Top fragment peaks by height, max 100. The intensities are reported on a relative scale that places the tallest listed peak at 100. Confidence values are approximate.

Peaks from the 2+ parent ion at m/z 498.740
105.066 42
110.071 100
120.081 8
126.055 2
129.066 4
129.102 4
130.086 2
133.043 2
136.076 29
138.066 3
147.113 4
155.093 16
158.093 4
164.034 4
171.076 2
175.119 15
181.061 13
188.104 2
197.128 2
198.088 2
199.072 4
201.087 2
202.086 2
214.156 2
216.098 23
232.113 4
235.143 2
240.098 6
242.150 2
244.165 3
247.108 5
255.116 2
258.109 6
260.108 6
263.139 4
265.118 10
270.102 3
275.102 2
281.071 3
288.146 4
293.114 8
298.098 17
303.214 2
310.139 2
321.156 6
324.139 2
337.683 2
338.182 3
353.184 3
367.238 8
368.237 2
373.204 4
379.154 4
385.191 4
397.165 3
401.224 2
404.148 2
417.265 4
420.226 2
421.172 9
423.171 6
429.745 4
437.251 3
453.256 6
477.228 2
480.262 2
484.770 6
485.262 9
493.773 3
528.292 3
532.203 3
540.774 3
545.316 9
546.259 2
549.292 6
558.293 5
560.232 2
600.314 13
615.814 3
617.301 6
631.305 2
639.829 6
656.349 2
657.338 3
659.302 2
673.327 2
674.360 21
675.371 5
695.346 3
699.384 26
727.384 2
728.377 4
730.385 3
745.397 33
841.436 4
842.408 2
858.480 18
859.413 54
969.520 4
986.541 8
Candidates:
1) HC[+57.0215]VYVYR: firm, 99%
Modifications: carbamidomethylation on C2; Elemental formula: C45H65N13O11S; Calculated monoisotopic mass: 995.4647 Da; Matched intensity: 40%; Bond coverage: 6 of 6; Residues whose order the peaks leave open: none
Ion assignments:
ion	m/z
imm. H	110.071
y6	859.413
imm. Y	136.076
y5	699.384
b2	298.098
y1	175.119
y4	600.314
y2-17	321.156
C[+57.0215]VY internal	423.171
y1-17	158.093
b3-18	379.154
y2	338.182
y3	437.251
a2	270.102
b3	397.165
b5	659.302
b4	560.232
imm. C(cam)	133.043
y3-17	420.226
a5	631.305
Likely co-fragmented peptide: SQYEQLAEQNRK [z=3] - y1 147.113, b2 216.098, y2 303.214, y4 545.316, y5 674.360, y6 745.397, y7 858.480, y8 986.541

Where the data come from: Species sampled: Bombyx mori. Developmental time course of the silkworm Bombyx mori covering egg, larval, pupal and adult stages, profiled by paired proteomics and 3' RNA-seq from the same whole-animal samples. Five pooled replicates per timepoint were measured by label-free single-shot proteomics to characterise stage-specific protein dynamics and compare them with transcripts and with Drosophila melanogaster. Conditions of this sample: material: whole animal; time: pupa, day 3 post-pupation; stage: pupa. The proteins were cleaved with trypsin. Acquired on Orbitrap Exploris 480 with HCD.